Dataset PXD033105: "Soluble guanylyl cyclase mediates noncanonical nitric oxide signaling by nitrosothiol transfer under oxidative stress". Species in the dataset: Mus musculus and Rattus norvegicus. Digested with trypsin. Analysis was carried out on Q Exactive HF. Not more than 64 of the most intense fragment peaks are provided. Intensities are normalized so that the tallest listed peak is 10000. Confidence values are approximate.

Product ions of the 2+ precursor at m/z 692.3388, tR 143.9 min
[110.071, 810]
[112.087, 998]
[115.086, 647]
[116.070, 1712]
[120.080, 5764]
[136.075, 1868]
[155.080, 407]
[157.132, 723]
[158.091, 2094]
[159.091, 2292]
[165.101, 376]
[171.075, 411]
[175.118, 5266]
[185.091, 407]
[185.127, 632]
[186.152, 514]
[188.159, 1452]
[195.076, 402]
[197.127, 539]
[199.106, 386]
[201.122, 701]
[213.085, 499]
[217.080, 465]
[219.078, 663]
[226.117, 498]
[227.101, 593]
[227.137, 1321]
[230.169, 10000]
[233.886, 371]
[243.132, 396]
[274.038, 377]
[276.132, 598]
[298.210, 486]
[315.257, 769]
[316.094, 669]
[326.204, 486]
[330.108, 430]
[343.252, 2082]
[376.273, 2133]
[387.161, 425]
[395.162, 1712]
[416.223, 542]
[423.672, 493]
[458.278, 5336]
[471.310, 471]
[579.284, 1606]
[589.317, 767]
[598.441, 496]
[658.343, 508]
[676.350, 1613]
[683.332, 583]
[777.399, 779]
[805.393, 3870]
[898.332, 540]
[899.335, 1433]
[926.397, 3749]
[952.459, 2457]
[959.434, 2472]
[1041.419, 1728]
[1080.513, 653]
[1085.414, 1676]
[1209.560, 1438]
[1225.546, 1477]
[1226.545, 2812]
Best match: [TMT6plex]-LDMSEFQER (0.99)
Theoretical neutral mass: 1382.6703 Da
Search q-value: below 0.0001
Measured neutral mass: 1382.663 Da
Residues the ladder does not order: none
Annotation: 112.087 immonium R-NH3, 120.080 immonium F, 158.091 y1-NH3, 175.118 y1, 217.080 SE internal, 219.078 MS internal, 230.169 intact tag, 276.132 FQ internal, 315.257 a1, 343.252 b1, 458.278 b2, 579.284 y4, 589.317 b3, 658.343 b4-H2O, 676.350 b4, 683.332 p-H2O(2+), 777.399 a5, 805.393 b5, 926.397 y7, 952.459 b6, 1041.419 y8, 1080.513 b7, 1209.560 b8